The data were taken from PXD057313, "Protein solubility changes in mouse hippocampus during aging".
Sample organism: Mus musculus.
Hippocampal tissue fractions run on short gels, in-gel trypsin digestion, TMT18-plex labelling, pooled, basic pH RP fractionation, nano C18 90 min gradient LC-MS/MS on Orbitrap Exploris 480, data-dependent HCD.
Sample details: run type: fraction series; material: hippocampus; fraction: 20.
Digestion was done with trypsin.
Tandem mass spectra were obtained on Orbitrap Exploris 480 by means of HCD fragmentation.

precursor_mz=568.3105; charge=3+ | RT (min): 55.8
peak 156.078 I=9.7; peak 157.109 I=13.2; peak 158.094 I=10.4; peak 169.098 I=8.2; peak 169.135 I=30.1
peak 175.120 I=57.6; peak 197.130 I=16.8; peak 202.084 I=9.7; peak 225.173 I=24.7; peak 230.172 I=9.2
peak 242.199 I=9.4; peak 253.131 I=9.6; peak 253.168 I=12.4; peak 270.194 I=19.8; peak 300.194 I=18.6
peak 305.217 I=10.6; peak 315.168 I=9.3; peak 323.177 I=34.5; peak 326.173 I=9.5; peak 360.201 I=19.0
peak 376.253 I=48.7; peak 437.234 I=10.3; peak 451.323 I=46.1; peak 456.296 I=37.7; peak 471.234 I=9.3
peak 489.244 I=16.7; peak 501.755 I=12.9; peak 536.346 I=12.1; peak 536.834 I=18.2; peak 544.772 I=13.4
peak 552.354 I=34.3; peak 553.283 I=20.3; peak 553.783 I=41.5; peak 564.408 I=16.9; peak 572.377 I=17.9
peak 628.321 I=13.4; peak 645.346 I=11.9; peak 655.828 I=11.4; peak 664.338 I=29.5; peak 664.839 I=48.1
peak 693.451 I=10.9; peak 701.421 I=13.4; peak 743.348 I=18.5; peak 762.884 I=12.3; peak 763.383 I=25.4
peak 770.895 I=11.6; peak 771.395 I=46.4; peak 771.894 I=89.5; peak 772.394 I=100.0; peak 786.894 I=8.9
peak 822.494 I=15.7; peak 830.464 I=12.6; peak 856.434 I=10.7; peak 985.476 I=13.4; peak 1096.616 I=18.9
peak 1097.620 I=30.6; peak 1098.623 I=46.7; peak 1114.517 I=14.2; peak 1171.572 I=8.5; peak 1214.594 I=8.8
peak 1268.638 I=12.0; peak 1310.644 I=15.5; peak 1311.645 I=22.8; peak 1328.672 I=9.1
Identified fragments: 157.11: y1-H2O+, 158.09: y1-NH3+, 175.12: y1+, 305.22: whole tag, 323.18: y5++, 326.17: internal PVE, 360.20: y3+, 376.25: b1+, 437.23: y7++, 471.23: y4-H2O+, 489.24: y4+, 501.76: y8++, 572.38: b3+, 628.32: y5-NH3+, 645.35: y5+, 655.83: y11-NH3++, 664.34: y11++, 701.42: b4+, 743.35: y6-NH3+, 830.46: b5+, 856.43: y7-NH3+, 985.48: y8-NH3+, 1114.52: y9-NH3+, 1310.64: y11-NH3+, 1311.65: y11-NH3+ M+1
First choice: (+304.21)-APVEELDREGQR
How sure: 0.99
Theoretical neutral mass: 1701.8971 Da
Explained intensity: 33%
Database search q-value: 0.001
Species: Mus musculus
Neutral mass: 1701.910 Da
Order not fixed by the main ion series: P2-V3, L6-D7, G10-Q11